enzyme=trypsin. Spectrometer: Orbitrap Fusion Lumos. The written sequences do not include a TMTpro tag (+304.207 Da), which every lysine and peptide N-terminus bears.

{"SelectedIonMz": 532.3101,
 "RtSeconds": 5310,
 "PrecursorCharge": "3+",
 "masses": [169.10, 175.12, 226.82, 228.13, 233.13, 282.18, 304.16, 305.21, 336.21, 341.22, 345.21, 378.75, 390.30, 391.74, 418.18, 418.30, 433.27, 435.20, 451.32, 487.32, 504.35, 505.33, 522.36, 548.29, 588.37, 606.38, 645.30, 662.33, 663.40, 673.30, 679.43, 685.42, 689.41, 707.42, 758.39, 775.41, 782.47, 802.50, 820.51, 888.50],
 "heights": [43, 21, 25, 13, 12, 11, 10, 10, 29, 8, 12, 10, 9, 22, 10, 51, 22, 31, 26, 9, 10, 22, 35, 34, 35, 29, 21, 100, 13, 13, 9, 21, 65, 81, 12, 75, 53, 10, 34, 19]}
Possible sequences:
- ISTTLLNLMER	0.99
Intensity explained: 67%; Bond coverage: 10 of 10; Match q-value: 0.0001; Neutral mass: 1593.908 Da; Residues whose order the peaks leave open: none
Peak labels: 175.12 y1, 228.13 int(LN), 304.16 y2, 305.21 intact tag, 341.22 int(LLN), 390.30 a1, 418.18 y3-17, 418.30 b1, 435.20 y3, 487.32 b2-18, 505.33 b2, 548.29 y4, 588.37 b3-18, 606.38 b3, 645.30 y5-17, 662.33 y5, 679.43 a4, 689.41 b4-18, 707.42 b4, 758.39 y6-17, 775.41 y6, 802.50 b5-18, 820.51 b5, 888.50 y7